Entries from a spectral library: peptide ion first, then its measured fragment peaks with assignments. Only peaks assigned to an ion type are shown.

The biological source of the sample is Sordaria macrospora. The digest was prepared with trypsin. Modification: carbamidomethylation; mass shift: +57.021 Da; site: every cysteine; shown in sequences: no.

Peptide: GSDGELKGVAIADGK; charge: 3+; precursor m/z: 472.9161
102.055	46	imm. E
117.066	480	a2
127.050	191	b2-H2O
129.102	999	y1-H2O
130.087	74	y1-NH3
145.061	444	b2
147.113	136	y1
157.133	196	internal AI-CO
173.055	89	internal DG
175.072	70	internal SD-CO
185.055	68	internal SD-H2O
185.128	108	internal AI
187.071	111	internal GE
203.066	80	internal SD
204.134	987	y2
228.135	70	internal GVA
242.077	186	b3-H2O
242.186	154	internal LK
252.144	36	y5^2+
301.151	64	y3-H2O
302.097	337	internal DGE
319.161	340	y3
356.230	56	internal KGVA
372.187	84	y4-H2O
390.197	791	y4
415.181	39	internal DGEL
428.140	38	b5-H2O
429.755	130	y9^2+
466.916	36	parent-H2O^3+
485.271	41	y5-H2O
503.282	407	y5
541.229	50	b6-H2O
541.817	37	y11-H2O^2+
574.319	647	y6
579.330	325	y12^2+
627.838	68	y13-H2O^2+
636.843	497	y13^2+
655.375	116	y7-H2O
673.385	98	y7
726.340	38	b8-H2O
730.408	772	y8
744.354	134	b8
843.421	45	b9
858.502	217	y9
914.456	93	b10
971.591	210	y10
Certainty: 99%